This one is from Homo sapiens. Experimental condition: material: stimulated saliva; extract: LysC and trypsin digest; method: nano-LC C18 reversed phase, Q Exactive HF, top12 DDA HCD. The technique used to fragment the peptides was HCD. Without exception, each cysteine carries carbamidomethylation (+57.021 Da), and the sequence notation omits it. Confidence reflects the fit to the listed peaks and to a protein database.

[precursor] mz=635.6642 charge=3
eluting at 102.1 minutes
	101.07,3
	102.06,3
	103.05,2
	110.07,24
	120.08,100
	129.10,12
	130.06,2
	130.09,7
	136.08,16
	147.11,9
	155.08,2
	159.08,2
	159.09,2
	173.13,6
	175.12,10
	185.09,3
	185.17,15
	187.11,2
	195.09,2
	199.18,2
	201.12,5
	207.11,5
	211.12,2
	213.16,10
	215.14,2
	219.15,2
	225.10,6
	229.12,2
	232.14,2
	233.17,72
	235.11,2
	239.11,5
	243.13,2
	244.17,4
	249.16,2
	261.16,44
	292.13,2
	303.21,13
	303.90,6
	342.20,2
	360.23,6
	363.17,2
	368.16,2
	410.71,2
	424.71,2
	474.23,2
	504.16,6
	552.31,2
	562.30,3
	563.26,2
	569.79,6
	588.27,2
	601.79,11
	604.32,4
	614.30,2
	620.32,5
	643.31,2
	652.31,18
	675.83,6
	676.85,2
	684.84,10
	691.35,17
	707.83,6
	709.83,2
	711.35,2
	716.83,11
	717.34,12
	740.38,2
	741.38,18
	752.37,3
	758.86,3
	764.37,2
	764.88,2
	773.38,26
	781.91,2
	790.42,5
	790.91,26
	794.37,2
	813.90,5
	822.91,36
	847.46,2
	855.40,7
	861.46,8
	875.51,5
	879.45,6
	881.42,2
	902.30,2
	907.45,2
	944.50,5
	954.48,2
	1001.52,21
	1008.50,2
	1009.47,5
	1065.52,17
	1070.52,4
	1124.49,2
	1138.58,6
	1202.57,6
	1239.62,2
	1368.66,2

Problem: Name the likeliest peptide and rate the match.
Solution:
* FLVIETHGM[Oxidation]AVSWDRK	0.99

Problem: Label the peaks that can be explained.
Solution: 120.08 imm. F; 233.17 a2; 261.16 b2; 822.91 y14²⁺; 773.38 y13²⁺; 790.91 y14-CH4SO²⁺; 110.07 imm. H; 1001.52 y9-CH4SO; 741.38 y13-CH4SO²⁺; 652.31 y11²⁺; 1065.52 y9; 691.35 y5; 185.17 internal LV-CO; 303.21 y2; 129.10 y1-H2O; 717.34 y12²⁺ isotope; 601.79 y10²⁺; 716.83 y12²⁺; 684.84 y12-CH4SO²⁺; 213.16 internal LV; 147.11 y1; 861.46 y7; 130.09 y1-NH3; 879.45 y15²⁺; 707.83 y12-H2O²⁺; 1138.58 y10-CH4SO; 1202.57 y10; 360.23 b3; 569.79 y10-CH4SO²⁺; 813.90 y14-H2O²⁺; 790.42 y6; 620.32 y11-CH4SO²⁺; 239.11 internal TH; 944.50 y8-CH4SO; 604.32 y4; 102.06 imm. E; 1239.62 y11-CH4SO; 1008.50 y8; 1368.66 y12-CH4SO; 243.13 internal IE; 195.09 internal HG; 764.88 y13-H2O²⁺ isotope; 342.20 internal VIE; 159.09 imm. W; 211.12 internal TH-CO; 187.11 internal VS; 215.14 internal IE-CO; 764.37 y13-H2O²⁺; 847.46 y15-CH4SO²⁺; 643.31 y11-H2O²⁺; 368.16 internal ETH

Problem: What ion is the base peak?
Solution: The peak at m/z 120.08 is assigned to imm. F, which represents the immonium ion of phenylalanine.

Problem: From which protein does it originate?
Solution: Mucin-5B (MUC5B, Q9HC84), residues 992 to 1007.